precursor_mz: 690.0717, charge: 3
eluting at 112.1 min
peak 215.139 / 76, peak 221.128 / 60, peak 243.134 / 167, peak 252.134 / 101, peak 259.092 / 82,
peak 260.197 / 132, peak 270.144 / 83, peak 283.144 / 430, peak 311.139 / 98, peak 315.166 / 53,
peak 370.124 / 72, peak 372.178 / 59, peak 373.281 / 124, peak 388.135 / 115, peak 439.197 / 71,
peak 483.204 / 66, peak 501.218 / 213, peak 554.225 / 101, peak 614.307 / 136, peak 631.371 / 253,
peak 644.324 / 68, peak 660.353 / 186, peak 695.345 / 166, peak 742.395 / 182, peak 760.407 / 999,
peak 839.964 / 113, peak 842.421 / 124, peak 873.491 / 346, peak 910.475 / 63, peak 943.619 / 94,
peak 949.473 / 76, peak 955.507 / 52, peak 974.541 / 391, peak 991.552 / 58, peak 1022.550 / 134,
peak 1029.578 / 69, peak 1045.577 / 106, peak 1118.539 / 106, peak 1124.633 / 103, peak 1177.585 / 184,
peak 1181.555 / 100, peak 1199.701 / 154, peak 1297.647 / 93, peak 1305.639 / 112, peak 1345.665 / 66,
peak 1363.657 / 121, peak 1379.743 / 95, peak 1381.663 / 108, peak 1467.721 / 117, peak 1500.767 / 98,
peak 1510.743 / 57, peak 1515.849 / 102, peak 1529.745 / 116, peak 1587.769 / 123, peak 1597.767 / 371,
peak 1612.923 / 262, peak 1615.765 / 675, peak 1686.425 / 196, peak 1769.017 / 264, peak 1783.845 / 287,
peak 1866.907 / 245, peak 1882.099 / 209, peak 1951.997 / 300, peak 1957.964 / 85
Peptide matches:
1. SVLGVSNLVGILQKPESSLK - 0.90
Monoisotopic mass: 2067.1940 Da
Mass error: -0.3 ppm
Intensity explained: 12%
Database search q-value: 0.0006
Order taken from the database: S1-V2, G4-V5, S6-V9, G10-K14, P15-S18, L19-K20
Fragment annotation:
peak 215.139 / 76 (?), peak 221.128 / 60 (?), peak 243.134 / 167 (?), peak 252.134 / 101 (?), peak 259.092 / 82 (?),
peak 260.197 / 132 (y2), peak 270.144 / 83 (?), peak 283.144 / 430 (?), peak 311.139 / 98 (?), peak 315.166 / 53 (?),
peak 370.124 / 72 (?), peak 372.178 / 59 (?), peak 373.281 / 124 (?), peak 388.135 / 115 (?), peak 439.197 / 71 (?),
peak 483.204 / 66 (?), peak 501.218 / 213 (?), peak 554.225 / 101 (?), peak 614.307 / 136 (?), peak 631.371 / 253 (?),
peak 644.324 / 68 (?), peak 660.353 / 186 (y6), peak 695.345 / 166 (?), peak 742.395 / 182 (?), peak 760.407 / 999 (?),
peak 839.964 / 113 (?), peak 842.421 / 124 (?), peak 873.491 / 346 (?), peak 910.475 / 63 (?), peak 943.619 / 94 (?),
peak 949.473 / 76 (?), peak 955.507 / 52 (?), peak 974.541 / 391 (?), peak 991.552 / 58 (?), peak 1022.550 / 134 (?),
peak 1029.578 / 69 (?), peak 1045.577 / 106 (?), peak 1118.539 / 106 (?), peak 1124.633 / 103 (?), peak 1177.585 / 184 (?),
peak 1181.555 / 100 (?), peak 1199.701 / 154 (y11), peak 1297.647 / 93 (?), peak 1305.639 / 112 (?), peak 1345.665 / 66 (?),
peak 1363.657 / 121 (?), peak 1379.743 / 95 (?), peak 1381.663 / 108 (?), peak 1467.721 / 117 (?), peak 1500.767 / 98 (?),
peak 1510.743 / 57 (?), peak 1515.849 / 102 (?), peak 1529.745 / 116 (?), peak 1587.769 / 123 (?), peak 1597.767 / 371 (?),
peak 1612.923 / 262 (y15), peak 1615.765 / 675 (?), peak 1686.425 / 196 (?), peak 1769.017 / 264 (y17), peak 1783.845 / 287 (?),
peak 1866.907 / 245 (?), peak 1882.099 / 209 (y18), peak 1951.997 / 300 (?), peak 1957.964 / 85 (?)
Probably co-isolated: FYQDLKDRDVTFSPATIEEELIK, 4+, precursor 690.11. Ions: b2 311.139, y3 373.281, b3 439.197, b4 554.225, y6 760.407, y7 873.491, y8 974.541, y9 1045.577, b9 1181.555, b13 1615.765

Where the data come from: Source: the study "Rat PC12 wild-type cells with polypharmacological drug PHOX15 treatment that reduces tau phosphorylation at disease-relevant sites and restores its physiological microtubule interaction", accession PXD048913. The specimen is from Rattus norvegicus. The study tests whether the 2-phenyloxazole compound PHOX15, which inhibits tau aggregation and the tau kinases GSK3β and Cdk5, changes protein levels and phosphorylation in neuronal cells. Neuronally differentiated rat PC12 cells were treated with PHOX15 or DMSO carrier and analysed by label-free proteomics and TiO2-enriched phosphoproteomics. Proteins were proteolysed with trypsin. MS instrument: Q Exactive.